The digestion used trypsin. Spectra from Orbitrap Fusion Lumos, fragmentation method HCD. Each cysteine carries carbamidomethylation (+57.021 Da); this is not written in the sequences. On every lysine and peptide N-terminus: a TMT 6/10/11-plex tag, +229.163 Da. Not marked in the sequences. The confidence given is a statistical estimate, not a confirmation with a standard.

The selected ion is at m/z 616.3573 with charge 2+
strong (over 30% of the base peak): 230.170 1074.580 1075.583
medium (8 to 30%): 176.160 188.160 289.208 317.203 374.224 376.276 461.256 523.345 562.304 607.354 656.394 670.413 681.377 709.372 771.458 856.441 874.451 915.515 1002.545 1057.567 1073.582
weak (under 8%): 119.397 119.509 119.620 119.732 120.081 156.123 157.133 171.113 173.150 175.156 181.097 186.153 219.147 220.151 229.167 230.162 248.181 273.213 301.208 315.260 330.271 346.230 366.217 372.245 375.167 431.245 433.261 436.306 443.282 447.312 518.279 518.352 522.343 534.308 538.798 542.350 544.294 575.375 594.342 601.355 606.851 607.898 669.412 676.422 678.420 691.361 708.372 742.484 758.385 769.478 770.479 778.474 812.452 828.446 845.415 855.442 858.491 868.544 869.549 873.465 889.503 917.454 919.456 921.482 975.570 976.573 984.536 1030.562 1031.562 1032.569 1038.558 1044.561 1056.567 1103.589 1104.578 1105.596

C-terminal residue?
K (lysine).

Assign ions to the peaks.
376.276 [y1] | 523.345 [y2] | 670.413 [y3] | 771.458 [y4] | 858.491 [y5] | 915.515 [y6] | 317.203 [b1] | 374.224 [b2] | 461.256 [b3] | 562.304 [b4] | 709.372 [b5] | 856.441 [b6] | 544.294 [b4-H2O] | 691.361 [b5-H2O] | 289.208 [a1] | 346.230 [a2] | 433.261 [a3] | 534.308 [a4] | 681.377 [a5] | 828.446 [a6] | 607.354 [precursor-H2O++] | 120.081 [immonium F] | 230.170 [whole tag]

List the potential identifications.
SGSTFFK
Reliability: 0.99
Also possible: -
Probable second peptide in the scan: AAAVNIVPTTTGAAK, 3+, precursor 615.04. Ions: 372.245 [b2] | 443.282 [b3] | 447.312 [y2] | 518.352 [y3] | 542.350 [b4] | 575.375 [y4] | 656.394 [b5] | 676.422 [y5] | 769.478 [b6] | 868.544 [b7] | 975.570 [y8]